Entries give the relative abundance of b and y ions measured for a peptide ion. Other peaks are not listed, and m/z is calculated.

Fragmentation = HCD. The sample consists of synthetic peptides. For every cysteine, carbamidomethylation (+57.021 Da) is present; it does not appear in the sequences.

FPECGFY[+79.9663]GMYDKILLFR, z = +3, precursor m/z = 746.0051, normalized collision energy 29
175.119 29 y1
245.128 34 b2
322.187 17 y2
374.171 34 b3
395.271 20 y6++
435.271 37 y3
548.355 77 y4
628.347 17 y10++
661.440 86 y5
749.862 17 y11++
789.535 43 y6
823.396 26 y12++
851.907 100 y13++
904.561 40 y7
931.922 89 y14++
996.443 49 y15++
1038.343 20 b8
1044.970 34 y16++

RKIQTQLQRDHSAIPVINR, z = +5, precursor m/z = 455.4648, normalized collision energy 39
175.119 59 y1
176.120 3 b4+++
285.203 5 b2
289.162 21 y2
299.687 27 y5++
314.200 4 b5++
378.230 5 b6++
384.904 1 b9+++
398.287 4 b3
402.246 95 y3
423.246 48 b10+++
434.772 2 b7++
468.932 35 b11+++
469.260 25 y12+++
497.943 30 b12+++
501.314 52 y4
506.955 2 y13+++
521.622 7 b13+++
526.346 9 b4
576.852 6 b9++
598.367 100 y5
627.394 3 b5
634.365 66 b10++
702.895 16 b11++
703.387 12 y12++
711.451 1 y6
746.411 5 b12++
755.452 4 b6
759.929 3 y13++
781.929 6 b13++
868.536 1 b7

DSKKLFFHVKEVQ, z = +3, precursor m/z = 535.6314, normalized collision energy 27
147.076 100 y1
203.066 7 b2
246.145 12 y2
331.161 3 b3
360.208 1 b6++
370.208 35 y6++
433.742 4 b7++
443.743 10 y7++
459.256 6 b4
502.272 46 b8++
503.282 22 y4
517.277 10 y8++
551.806 17 b9++
572.340 6 b5
573.819 14 y9++
602.351 32 y5
615.853 7 b10++
637.866 33 y10++
680.375 21 b11++
701.914 14 y11++
719.409 4 b6
729.909 65 b12++
739.410 15 y6
866.477 6 b7
886.478 1 y7
1102.604 1 b9

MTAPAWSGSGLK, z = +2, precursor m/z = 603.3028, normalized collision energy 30
147.113 3 y1
233.095 18 b2
304.133 4 b3
317.218 2 y3
404.250 2 y4
451.740 93 y9++
461.272 8 y5
487.259 25 y10++
548.304 20 y6
734.383 30 y7
805.420 24 y8
902.473 100 y9
973.510 33 y10
1074.558 13 y11

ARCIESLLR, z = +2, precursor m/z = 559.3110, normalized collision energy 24
175.119 100 y1
228.146 11 b2
288.203 6 y2
388.176 4 b3
415.713 13 b7++
445.742 5 y7++
488.319 75 y4
617.362 21 y5
630.303 64 b5
717.335 6 b6
830.419 39 b7
890.476 59 y7
943.503 73 b8

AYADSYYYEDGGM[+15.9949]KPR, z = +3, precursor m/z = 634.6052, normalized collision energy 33
175.119 5 y1
235.108 100 b2
272.172 30 y2
306.145 8 b3
331.176 5 y6++
388.690 3 y7++
400.267 8 y3
453.211 5 y8++
534.743 22 y9++
604.324 5 y5
616.274 35 y10++
661.345 38 y6
697.806 19 y11++
741.322 27 y12++
776.372 35 y7
798.835 32 y13++
834.354 59 y14++
905.415 46 y8
915.886 5 y15++
1068.478 49 y9
1231.541 24 y10

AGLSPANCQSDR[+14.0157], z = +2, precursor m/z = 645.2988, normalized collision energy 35
129.066 3 b2
189.135 26 y1
242.150 17 b3
304.162 1 y2
329.182 10 b4
391.194 7 y3
481.211 50 y8++
519.252 9 y4
524.727 8 y9++
679.283 18 y5
793.326 33 y6
864.363 32 y7
961.416 100 y8
1048.448 23 y9

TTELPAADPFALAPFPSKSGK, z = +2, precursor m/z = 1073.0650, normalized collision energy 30
147.113 2 y1
203.103 28 b2
204.134 4 y2
291.166 18 y3
332.145 98 b3
419.261 5 y4
445.229 19 b4
506.293 4 y5
542.282 4 b5
603.346 69 y6
613.319 4 b6
684.356 5 b7
750.414 8 y7
799.383 8 b8
847.467 100 y8
850.954 16 y17++
918.504 41 y9
1031.588 18 y10
1102.625 2 y11
1346.747 53 y13
1461.774 5 y14
1532.811 5 y15
1700.901 10 y17

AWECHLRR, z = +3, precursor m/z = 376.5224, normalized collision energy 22
175.119 2 y1
258.124 9 b2
371.200 11 y5++
435.722 100 y6++
528.761 44 y7++

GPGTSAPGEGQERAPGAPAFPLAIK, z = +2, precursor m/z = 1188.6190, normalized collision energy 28
147.113 5 y1
155.081 2 b2
212.103 1 b3
260.197 9 y2
313.151 5 b4
331.234 19 y3
400.183 1 b5
444.318 1 y4
471.220 12 b6
541.371 100 y5
568.273 1 b7
688.439 17 y6
754.337 10 b9
760.858 3 b17++
809.384 3 b18++
811.954 2 y16++
844.903 5 b19++
856.529 39 y8
918.437 26 b20++
927.566 2 y9
939.417 2 b11
953.513 47 y19++
966.964 7 b21++
984.588 2 y10
989.031 11 y20++
1023.506 17 b22++
1032.547 9 y21++
1059.024 41 b23++
1068.459 4 b12
1081.641 19 y11
1083.071 4 y22++
1111.582 14 y23++
1115.566 27 b24++
1152.678 5 y12
1160.108 2 y24++
1224.560 6 b13
1295.597 17 b14
1308.779 6 y13
1449.672 3 b16
1520.709 27 b17
1622.901 9 y16
1688.799 10 b19
1835.867 27 b20
1906.018 12 y19

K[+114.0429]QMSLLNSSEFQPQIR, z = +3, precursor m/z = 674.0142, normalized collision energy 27
175.119 8 y1
257.161 15 y4++
288.203 4 y2
321.190 2 y5++
371.204 5 b2
394.724 4 y6++
408.226 3 b6++
416.262 4 y3
459.246 1 y7++
465.247 7 b7++
502.244 5 b3
502.762 1 y8++
508.763 7 b8++
513.314 100 y4
589.276 3 b4
603.299 2 y10++
616.801 3 b10++
641.373 29 y5
690.335 2 b11++
702.360 24 b5
754.364 1 b12++
788.441 50 y6
815.444 25 b6
917.484 23 y7
929.487 10 b7
1004.516 17 y8
1016.519 4 b8
1091.548 10 y9
1103.551 3 b9
1205.591 5 y10
1232.594 8 b10
1379.662 2 b11
1507.721 1 b12

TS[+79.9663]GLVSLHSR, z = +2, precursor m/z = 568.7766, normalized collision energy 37
175.119 13 y1
262.151 12 y2
300.167 4 y5++
349.701 7 y6++
399.210 24 y3
439.159 1 b4
512.294 21 y4
599.326 100 y5
698.394 63 y6
738.343 2 b7
811.478 10 y7
868.500 6 y8